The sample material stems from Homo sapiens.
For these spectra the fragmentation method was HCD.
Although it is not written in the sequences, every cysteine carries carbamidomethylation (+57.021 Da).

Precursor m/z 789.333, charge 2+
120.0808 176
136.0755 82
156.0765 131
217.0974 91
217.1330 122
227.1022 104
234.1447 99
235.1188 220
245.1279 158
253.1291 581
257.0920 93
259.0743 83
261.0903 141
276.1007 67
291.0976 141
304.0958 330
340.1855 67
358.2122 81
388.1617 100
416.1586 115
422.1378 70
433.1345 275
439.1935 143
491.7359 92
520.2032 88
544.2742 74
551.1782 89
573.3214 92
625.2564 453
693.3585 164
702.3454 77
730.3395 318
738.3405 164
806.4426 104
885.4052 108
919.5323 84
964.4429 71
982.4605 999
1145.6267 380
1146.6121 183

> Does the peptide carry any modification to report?
The answer is no.

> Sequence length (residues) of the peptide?
Its length is 14 residues.

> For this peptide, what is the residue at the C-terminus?
H = histidine.

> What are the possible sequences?
DGMEYPFIGEGEPH
Est. probability: 99%

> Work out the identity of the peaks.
[(120.0808, "imm F"), (136.0755, "imm Y"), (156.0765, "y1"), (217.1330, "internal PF-CO"), (227.1022, "internal EP"), (235.1188, "y2-H2O"), (245.1279, "internal PF"), (253.1291, "y2"), (261.0903, "internal ME"), (276.1007, "a3"), (304.0958, "b3"), (358.2122, "internal PFI"), (433.1345, "b4"), (439.1935, "y4"), (491.7359, "y9^2"), (544.2742, "internal PFIGE"), (625.2564, "y6"), (738.3405, "y7"), (885.4052, "y8"), (964.4429, "y9-H2O"), (982.4605, "y9")]

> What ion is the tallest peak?
m/z 982.4605 is labelled y9, which refers to the last 9 residues (PFIGEGEPH), charge 1+.

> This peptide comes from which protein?
DnaJ homolog subfamily B member 11 (DNAJB11, Q9UBS4), residues 218 to 231.

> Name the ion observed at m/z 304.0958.
The peak at m/z 304.0958 belongs to b3, i.e. the first 3 residues (DGM), charge 1+.